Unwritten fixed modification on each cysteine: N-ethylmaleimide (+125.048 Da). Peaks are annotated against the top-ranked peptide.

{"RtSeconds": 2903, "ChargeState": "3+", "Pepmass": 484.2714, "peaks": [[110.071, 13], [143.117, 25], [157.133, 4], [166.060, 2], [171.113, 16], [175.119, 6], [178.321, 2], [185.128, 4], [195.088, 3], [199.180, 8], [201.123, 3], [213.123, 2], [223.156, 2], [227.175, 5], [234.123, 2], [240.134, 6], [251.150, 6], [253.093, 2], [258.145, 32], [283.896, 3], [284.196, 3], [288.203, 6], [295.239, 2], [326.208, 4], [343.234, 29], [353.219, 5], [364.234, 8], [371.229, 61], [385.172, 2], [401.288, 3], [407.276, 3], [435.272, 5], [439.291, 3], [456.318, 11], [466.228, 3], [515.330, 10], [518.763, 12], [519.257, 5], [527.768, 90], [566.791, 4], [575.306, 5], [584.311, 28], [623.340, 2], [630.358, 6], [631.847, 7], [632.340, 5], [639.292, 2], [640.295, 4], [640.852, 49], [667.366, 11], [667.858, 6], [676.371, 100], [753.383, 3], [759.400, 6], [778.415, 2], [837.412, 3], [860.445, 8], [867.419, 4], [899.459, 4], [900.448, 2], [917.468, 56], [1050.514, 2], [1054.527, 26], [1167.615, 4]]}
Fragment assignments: [(175.119, "y1 +R"), (288.203, "y2 +I"), (401.288, "y3 +L"), (515.330, "y4 +N"), (630.358, "y5 +D"), (759.400, "y6 +E"), (860.445, "y7 +T"), (917.468, "y8 +G"), (1054.527, "y9 +H"), (527.768, "y9^2"), (1167.615, "y10 +I"), (584.311, "y10^2"), (640.852, "y11^2 +I"), (676.371, "y12^2 +A"), (171.113, "b2 +VA"), (284.196, "b3 +I"), (1050.514, "b10"), (899.459, "y8-18"), (900.448, "y8-17"), (518.763, "y9-18^2"), (519.257, "y9-17^2"), (575.306, "y10-18^2"), (631.847, "y11-18^2"), (632.340, "y11-17^2"), (667.366, "y12-18^2"), (667.858, "y12-17^2"), (143.117, "a2"), (157.133, "internal AI-28"), (185.128, "internal AI"), (195.088, "internal HG"), (199.180, "internal II-28"), (223.156, "internal IH-28"), (227.175, "internal II"), (251.150, "internal IH"), (364.234, "internal IIH"), (435.272, "internal AIIH"), (110.071, "immonium H")]
Top candidate: VAIIHGTEDNLIR
Probability correct: 0.99
Formula: C63H107N19O20
Calculated monoisotopic mass: 1449.7940 Da
Explained intensity: 74%
Backbone bonds with an ion: 12 of 12
Residues whose order the peaks leave open: none

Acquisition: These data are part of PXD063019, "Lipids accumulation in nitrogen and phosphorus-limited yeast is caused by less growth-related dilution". Species listed for the study: Yarrowia lipolytica and Rhodotorula toruloides. Conditions of this sample: strain: IFO0880; material: cells; method: label-free data-dependent acquisition, Orbitrap Fusion Lumos. Proteins were digested with trypsin. For these spectra the fragmentation method was HCD.